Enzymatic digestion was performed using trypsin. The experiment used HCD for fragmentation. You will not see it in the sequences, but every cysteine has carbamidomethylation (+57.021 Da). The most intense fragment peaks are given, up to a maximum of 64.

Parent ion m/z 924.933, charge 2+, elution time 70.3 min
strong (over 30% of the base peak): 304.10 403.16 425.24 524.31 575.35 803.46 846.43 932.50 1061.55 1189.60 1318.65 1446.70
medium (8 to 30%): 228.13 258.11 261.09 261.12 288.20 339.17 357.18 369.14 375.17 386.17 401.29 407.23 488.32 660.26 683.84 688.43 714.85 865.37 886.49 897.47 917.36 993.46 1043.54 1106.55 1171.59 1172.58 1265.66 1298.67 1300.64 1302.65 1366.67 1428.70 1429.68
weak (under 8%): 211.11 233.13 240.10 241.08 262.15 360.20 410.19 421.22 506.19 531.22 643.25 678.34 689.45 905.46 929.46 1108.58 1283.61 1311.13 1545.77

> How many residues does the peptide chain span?
15 residues long.

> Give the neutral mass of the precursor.
1847.851 Da = 2 × (m/z − 1.00728).

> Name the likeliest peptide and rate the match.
{"(carb)-MEVQEQEEDISSLIR": "near certain, 99%"}

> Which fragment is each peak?
internal VQ = 228.13; internal QE-H2O = 240.10; internal QE = 258.11; y2 = 288.20; b2 = 304.10; internal EVQ-H2O = 339.17; internal EVQ = 357.18; a3 = 375.17; internal QEQ = 386.17; y3 = 401.29; b3 = 403.16; y4 = 488.32; b4 = 531.22; y5 = 575.35; b5 = 660.26; y6 = 688.43; y12-H2O^2 = 714.85; y7 = 803.46; b7 = 917.36; y8 = 932.50; y9-H2O = 1043.54; y9 = 1061.55; y10-H2O = 1171.59; y10-NH3 = 1172.58; y10 = 1189.60; y11-H2O = 1300.64; y11 = 1318.65; y12-H2O = 1428.70; y12-NH3 = 1429.68; y12 = 1446.70; y13 = 1545.77